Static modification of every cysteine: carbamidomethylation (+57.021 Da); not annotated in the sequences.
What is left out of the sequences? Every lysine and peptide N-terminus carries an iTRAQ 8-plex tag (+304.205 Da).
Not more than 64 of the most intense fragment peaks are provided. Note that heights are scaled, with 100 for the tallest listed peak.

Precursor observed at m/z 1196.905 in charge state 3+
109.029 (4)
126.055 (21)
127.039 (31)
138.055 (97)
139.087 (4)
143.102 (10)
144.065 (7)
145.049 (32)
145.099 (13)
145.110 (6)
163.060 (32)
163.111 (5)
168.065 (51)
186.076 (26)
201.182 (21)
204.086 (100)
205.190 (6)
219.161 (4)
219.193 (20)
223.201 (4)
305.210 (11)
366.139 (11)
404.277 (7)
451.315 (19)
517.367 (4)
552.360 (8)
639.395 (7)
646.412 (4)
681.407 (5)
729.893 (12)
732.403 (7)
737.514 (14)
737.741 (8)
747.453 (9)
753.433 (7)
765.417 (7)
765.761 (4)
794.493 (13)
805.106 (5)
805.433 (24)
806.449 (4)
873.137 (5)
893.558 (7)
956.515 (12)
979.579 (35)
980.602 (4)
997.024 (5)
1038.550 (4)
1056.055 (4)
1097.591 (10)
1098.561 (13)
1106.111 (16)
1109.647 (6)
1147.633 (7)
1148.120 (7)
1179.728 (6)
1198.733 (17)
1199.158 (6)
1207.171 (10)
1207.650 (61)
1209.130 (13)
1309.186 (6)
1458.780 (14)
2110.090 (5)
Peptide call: no peptide assigned

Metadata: The sample originates from Penaeus vannamei. Sample details: material: hepatopancreas; treatment: white spot syndrome virus infection; time: 12 h post infection. Proteolysis: trypsin. The data come from Q Exactive HF.